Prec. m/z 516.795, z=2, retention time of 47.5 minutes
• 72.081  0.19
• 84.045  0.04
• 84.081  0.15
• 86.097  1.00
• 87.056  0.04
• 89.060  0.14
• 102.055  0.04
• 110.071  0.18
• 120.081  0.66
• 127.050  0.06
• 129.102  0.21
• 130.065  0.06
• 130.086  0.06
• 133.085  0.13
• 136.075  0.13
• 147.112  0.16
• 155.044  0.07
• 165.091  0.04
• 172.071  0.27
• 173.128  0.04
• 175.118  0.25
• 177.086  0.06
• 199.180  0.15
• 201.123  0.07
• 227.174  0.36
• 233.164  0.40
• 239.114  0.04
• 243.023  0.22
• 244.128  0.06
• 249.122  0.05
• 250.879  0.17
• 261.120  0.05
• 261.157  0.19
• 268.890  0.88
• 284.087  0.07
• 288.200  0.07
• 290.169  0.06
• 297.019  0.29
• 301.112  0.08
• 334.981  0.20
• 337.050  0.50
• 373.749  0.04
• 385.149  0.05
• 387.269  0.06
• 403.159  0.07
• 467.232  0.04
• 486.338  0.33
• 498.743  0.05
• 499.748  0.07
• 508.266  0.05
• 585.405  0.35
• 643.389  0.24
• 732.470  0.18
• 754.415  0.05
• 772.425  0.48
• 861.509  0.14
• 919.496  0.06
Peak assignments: imm(V) 72.081 | imm(E-H2O) 84.045 | imm(L/I) 86.097 | imm(N) 87.056 | imm(E) 102.055 | imm(F) 120.081 | b2-NH3 155.044 | b2 172.071 | y1 175.118 | b3-NH3 284.087 | y2 288.200 | b3 301.112 | y3 387.269 | y4 486.338 | y5 585.405 | y6 732.470 | y7 861.509
Interpretation: GNEFVVVIR - 0.99
Modifications: none
Elemental formula: C47H77N13O13
Explained intensity: 38%
Cleavages seen: 7 of 8
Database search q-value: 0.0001
From protein: Multisubstrate pseudouridine synthase 7 (PUS7, Q08647)
Residues the ladder does not order: G1-N2

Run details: The analysed material came from Saccharomyces cerevisiae. Sample conditions: strain: BY4741; material: cells; genotype: ARD1-protein A tagged; treatment: bait Ard1p (NatA); extract: IgG affinity purification of translating ribosomes (sel-TRAP). The protein sample was treated with trypsin for digestion. MS instrument: Q Exactive | fragmentation: HCD.